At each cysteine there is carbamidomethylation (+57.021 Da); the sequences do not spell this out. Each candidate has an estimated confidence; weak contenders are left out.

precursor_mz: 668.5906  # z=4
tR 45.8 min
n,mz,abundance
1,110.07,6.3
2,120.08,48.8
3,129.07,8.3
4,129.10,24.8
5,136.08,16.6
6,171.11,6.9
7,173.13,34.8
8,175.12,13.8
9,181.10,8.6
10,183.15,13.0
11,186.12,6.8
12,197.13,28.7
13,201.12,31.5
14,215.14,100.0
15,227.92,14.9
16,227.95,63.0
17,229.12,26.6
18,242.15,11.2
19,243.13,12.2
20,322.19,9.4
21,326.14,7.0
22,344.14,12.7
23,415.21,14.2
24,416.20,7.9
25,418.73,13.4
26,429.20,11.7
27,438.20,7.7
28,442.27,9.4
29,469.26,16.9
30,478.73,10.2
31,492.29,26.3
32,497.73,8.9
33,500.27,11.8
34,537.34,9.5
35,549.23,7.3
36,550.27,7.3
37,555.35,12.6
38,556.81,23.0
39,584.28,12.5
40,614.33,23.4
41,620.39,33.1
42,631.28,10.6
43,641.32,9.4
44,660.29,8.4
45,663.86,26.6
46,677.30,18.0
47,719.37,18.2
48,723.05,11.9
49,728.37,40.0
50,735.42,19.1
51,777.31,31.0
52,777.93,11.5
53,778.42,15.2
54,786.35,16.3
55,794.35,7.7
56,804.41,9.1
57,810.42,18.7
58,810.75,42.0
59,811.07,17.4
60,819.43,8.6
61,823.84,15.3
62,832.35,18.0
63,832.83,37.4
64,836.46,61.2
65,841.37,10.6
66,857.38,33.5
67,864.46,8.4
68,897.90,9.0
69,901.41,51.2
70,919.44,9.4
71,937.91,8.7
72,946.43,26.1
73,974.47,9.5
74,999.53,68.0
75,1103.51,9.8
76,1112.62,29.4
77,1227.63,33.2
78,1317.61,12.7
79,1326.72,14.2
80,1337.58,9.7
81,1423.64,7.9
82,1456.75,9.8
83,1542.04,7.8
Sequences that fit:
* EIFDSRGNPTVEVDLYTDKGLFR, probability 99%
Mods: none | Precursor mass error: +1.6 ppm | Cleavages seen: 14 of 22 | Protein: phosphopyruvate hydratase (Eno1, G5C546) | Protein's organism: Heterocephalus glaber | Observed mass: 2670.333 Da
Ion assignments: 215.14: a2; 999.53: y8; 836.46: y7; 901.41: b8-H2O; 120.08: immonium F; 810.75: y21+++ 13C; 728.37: y12++; 173.13: internal-TV-CO; 1227.63: y10; 620.39: y5; 201.12: internal-TV; 1112.62: y9; 229.12: internal-VE; 663.86: y11++; 492.29: y4; 614.33: y10++; 556.81: y9++; 735.42: y6; 810.42: y21+++; 719.37: y12-H2O++; 136.08: immonium Y; 1326.72: y11; 415.21: internal-SRGN; 175.12: y1; 418.73: y7++; 344.14: internal-EVD; 243.13: b2; 723.05: y19+++; 500.27: y8++; 641.32: internal-PTVEVD; 919.44: b8; 322.19: y2; 819.43: y7-NH3; 550.27: b10-H2O++; 326.14: internal-EVD-H2O; 171.11: internal-GL; 186.12: internal-KG

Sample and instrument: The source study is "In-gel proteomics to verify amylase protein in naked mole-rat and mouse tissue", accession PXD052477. Species listed for the study: Mus musculus and Heterocephalus glaber. Experimental condition: extract: in-gel tryptic digest. The protease here was trypsin. Measured on Orbitrap Exploris 480 (HCD).